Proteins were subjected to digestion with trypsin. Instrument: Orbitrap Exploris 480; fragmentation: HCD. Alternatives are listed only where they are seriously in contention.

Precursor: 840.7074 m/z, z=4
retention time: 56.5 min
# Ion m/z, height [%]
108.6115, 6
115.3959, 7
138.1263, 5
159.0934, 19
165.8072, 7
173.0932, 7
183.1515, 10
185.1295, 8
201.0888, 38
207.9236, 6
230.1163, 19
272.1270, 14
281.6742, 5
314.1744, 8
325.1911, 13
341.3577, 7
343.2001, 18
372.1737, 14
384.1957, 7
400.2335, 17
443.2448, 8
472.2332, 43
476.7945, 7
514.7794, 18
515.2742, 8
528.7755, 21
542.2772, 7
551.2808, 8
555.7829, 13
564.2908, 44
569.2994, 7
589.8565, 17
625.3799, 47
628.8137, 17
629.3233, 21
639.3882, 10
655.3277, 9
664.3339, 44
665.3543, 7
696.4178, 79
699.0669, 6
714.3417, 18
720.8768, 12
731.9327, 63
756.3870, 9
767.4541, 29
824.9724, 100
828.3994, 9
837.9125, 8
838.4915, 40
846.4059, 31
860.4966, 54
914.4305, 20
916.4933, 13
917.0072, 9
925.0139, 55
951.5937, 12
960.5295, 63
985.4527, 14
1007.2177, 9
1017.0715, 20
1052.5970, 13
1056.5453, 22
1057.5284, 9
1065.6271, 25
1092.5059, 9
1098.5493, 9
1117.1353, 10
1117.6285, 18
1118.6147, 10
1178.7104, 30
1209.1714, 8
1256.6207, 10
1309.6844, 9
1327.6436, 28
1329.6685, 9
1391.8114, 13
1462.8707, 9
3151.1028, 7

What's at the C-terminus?
Arginine (R).

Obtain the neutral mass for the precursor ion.
Multiplying (m/z − 1.00728) by 4 gives a neutral mass of 3358.800 Da.

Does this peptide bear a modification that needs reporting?
No, none.

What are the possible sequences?
QTLPEYGGPLAEALAEAWANVLNLAAAPKPQR
Match confidence: 98%

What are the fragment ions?
400.2335 (y3), 625.3799 (y5), 696.4178 (y6), 767.4541 (y7), 838.4915 (y8), 951.5937 (y9), 1065.6271 (y10), 1178.7104 (y11), 589.8565 (y11(2+)), 639.3882 (y12(2+)), 1391.8114 (y13), 1462.8707 (y14), 731.9327 (y14(2+)), 824.9724 (y15(2+)), 860.4966 (y16(2+)), 925.0139 (y17(2+)), 960.5295 (y18(2+)), 1017.0715 (y19(2+)), 1052.5970 (y20(2+)), 1117.1353 (y21(2+)), 1209.1714 (y23(2+)), 230.1163 (b2), 343.2001 (b3), 569.2994 (b5), 846.4059 (b8), 1056.5453 (b10), 1256.6207 (b12), 1327.6436 (b13), 916.4933 (y17-NH3(2+)), 325.1911 (b3-H2O), 551.2808 (b5-H2O), 714.3417 (b6-H2O), 828.3994 (b8-H2O), 173.0932 (AE-CO internal), 185.1295 (LA internal), 201.0888 (AE internal), 272.1270 (AEA internal), 314.1744 (LAE internal), 159.0934 (immonium W), 1117.6285 (y21(2+) iso1)

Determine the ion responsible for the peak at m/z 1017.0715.
m/z 1017.0715, ion y19(2+), the last 19 residues (LAEAWANVLNLAAAPKPQR), charge 2+.